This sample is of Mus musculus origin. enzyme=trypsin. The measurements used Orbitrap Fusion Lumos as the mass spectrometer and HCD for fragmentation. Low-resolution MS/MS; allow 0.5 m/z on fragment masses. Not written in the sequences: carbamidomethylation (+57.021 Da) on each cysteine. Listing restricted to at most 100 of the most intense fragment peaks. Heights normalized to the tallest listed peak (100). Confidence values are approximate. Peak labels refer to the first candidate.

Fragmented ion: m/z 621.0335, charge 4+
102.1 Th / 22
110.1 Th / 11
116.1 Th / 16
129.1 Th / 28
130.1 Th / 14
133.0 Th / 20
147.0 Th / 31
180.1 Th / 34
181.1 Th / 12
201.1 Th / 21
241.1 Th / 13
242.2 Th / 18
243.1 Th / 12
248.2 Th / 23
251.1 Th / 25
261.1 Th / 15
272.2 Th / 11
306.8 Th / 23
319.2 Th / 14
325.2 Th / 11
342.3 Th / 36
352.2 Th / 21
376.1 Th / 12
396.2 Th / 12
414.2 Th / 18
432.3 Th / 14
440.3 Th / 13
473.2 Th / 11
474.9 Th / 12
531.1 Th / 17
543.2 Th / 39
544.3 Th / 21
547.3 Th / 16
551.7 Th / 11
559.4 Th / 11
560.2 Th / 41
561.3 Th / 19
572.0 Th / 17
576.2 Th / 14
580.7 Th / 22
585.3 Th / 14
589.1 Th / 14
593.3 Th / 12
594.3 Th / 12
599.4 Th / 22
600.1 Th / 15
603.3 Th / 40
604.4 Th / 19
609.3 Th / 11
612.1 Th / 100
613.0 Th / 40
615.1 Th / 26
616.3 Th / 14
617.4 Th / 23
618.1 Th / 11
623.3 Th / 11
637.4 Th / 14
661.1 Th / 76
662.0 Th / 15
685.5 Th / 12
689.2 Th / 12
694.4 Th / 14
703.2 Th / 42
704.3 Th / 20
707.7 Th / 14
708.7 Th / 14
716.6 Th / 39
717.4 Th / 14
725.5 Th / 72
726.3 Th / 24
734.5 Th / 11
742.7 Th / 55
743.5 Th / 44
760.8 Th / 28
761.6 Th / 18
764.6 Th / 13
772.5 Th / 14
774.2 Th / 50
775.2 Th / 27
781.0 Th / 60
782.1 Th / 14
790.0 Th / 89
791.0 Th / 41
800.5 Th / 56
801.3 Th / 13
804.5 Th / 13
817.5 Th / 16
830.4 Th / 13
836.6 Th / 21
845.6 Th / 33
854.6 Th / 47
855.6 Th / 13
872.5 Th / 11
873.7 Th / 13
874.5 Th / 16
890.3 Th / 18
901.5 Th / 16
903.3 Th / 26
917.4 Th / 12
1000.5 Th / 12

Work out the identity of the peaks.
y_1 at 147.0 | y_2 at 248.2 | y_3 at 319.2 | y_4 at 432.3 | y_5 at 547.3 | y_7 at 804.5 | y_8 at 917.4 | y_10^2 at 560.2 | y_11^2 at 617.4 | y_12^2 at 661.1 | y_13^2 at 725.5 | y_14^2 at 790.0 | y_15^2 at 854.6 | b_2 at 251.1 | b_3 at 414.2 | b_4 at 543.2 | b_4^2 at 272.2 | b_5 at 703.2 | b_5^2 at 352.2 | b_6 at 774.2 | b_7 at 903.3 | b_3-H2O at 396.2 | imm H at 110.1 | b_5+i at 704.3 | b_6+i at 775.2

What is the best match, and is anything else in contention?
HLYECAEEESDNSLEKDIATK (99%)

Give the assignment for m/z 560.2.
m/z 560.2: y_10^2, the last 10 residues (NSLEKDIATK), charge 2+.

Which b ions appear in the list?
b2, b3, b4, b5, b6 and b7.

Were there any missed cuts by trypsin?
1; cleavage was missed after K16.